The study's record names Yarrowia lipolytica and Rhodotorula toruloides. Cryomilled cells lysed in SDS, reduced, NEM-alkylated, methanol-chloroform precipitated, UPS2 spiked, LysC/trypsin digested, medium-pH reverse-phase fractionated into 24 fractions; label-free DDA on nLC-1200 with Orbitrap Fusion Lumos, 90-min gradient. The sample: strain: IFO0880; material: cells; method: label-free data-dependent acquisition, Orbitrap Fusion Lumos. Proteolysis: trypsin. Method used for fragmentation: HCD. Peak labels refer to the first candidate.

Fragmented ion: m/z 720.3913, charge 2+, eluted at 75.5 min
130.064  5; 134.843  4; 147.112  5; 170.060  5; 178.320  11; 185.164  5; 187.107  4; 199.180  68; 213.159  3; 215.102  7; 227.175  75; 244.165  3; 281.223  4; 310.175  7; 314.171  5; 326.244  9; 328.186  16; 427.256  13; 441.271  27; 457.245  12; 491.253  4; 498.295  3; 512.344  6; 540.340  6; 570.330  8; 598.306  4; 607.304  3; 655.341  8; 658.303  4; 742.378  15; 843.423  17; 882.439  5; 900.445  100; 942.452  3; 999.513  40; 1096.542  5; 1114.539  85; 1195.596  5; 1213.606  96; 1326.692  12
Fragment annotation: y1 147.112, y2 310.175, y3 457.245, y4 570.330, y6 742.378, y7 843.423, y8 900.445, y9 999.513, y10 1114.539, y11 1213.606, y11^2+ 607.304, y12 1326.692, b2 227.175, b3 326.244, b4 441.271, b5 540.340, y8-18 882.439, y9-18^2+ 491.253, y11-18 1195.596, y11-18^2+ 598.306, y12-17^2+ 655.341, a2 199.180, a5 512.344, int LV-28 185.164, int VD-28 187.107, int LV 213.159, int VD 215.102, int VDV 314.171, int LVD 328.186, int LVDV 427.256
Peptide call: ILVDVGTGDIFYK, 99%
Modifications: none; Mass error: -1.9 ppm; Explained intensity: 94%; Organism: Rhodotorula toruloides; Measured neutral mass: 1438.768 Da; Order taken from the database: G8-D9